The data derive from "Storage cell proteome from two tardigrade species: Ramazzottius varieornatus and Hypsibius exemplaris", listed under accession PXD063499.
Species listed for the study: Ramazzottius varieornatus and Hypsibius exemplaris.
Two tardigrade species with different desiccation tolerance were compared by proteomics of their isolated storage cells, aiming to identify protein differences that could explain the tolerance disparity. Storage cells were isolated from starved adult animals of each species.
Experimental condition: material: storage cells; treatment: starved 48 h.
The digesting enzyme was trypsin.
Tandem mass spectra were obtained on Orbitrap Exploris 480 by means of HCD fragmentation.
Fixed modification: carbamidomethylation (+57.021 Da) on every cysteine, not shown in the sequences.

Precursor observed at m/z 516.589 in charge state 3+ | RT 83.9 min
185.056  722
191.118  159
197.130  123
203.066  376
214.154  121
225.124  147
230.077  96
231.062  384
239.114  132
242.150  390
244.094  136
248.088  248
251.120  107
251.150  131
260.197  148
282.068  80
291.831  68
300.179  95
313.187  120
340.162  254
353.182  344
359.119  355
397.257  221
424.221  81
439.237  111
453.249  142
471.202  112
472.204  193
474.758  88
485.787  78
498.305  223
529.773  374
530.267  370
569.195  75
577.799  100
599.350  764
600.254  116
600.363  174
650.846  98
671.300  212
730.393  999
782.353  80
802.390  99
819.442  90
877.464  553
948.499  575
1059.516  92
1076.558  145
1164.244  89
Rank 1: DDQLQAFMTTHIK (secure, 99%)
Modified residues: none
Theoretical neutral mass: 1546.7450 Da
Share of listed intensity explained: 73%
Backbone bonds with an ion: 10 of 12
From protein: Vitellogenin domain-containing protein (RvY_01091-1, A0A1D1UL60)
Protein positions: 684-696
Protein's organism: Ramazzottius varieornatus
Fragment assignments: 203.07 a2; 214.15 int(QL-CO); 231.06 b2; 239.11 int(TH); 242.15 int(QL); 244.09 int(DQ); 251.15 int(HI); 260.20 y2; 300.18 y5++; 313.19 int(LQA); 340.16 int(TTH); 359.12 b3; 397.26 y3; 439.24 y7++; 453.25 int(TTHI); 471.20 int(MTTH); 472.20 b4; 474.76 y8++; 498.31 y4; 529.77 y9-H2O++; 530.27 y9-NH3++; 599.35 y5; 600.25 b5; 650.85 y11-NH3++; 671.30 b6; 730.39 y6; 877.46 y7; 948.50 y8; 1059.52 y9-NH3; 1076.56 y9